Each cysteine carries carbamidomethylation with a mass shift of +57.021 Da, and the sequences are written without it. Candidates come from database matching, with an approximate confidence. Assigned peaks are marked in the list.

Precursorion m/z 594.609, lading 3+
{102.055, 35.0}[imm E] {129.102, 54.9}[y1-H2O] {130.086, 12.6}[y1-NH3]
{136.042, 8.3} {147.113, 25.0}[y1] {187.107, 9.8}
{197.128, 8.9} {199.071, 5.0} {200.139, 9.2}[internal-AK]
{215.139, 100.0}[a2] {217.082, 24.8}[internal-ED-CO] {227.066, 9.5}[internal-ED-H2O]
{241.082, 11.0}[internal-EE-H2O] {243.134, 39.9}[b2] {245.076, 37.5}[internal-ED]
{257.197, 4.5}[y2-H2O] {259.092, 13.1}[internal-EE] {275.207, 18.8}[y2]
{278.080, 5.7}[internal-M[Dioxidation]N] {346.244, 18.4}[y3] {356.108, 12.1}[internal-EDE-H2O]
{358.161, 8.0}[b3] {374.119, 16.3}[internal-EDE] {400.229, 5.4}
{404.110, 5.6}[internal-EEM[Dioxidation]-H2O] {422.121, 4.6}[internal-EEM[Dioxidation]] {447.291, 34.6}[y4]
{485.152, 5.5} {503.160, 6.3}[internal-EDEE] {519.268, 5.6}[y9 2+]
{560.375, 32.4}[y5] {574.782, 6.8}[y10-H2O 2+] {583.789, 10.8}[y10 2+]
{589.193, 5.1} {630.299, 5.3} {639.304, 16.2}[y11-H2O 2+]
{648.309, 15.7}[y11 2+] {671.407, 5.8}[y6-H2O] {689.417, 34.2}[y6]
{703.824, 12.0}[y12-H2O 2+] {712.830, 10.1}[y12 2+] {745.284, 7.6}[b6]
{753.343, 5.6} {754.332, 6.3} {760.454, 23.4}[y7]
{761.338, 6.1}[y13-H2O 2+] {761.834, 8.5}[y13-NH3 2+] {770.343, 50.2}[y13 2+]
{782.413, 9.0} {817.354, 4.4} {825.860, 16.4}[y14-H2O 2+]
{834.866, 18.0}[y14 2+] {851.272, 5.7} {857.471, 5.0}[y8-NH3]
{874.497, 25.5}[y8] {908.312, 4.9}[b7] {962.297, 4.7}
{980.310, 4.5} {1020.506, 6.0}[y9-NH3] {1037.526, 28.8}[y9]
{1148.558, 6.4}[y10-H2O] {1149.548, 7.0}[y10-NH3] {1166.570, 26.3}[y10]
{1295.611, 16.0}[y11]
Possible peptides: {"LEDEEEM[Dioxidation]NAELTAKK": "strong"}
Theoretical neutral mass: 1780.8037 Da | Matched intensity: 91% | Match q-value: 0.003 | Neutral mass: 1780.805 Da

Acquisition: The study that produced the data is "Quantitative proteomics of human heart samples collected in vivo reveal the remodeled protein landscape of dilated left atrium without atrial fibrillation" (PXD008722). Organism: Homo sapiens. The sample: material: right atrium biopsy; clinical group: mitral valve regurgitation; fraction: 4. Digestion enzyme: trypsin. Recorded with HCD fragmentation (instrument: Q Exactive).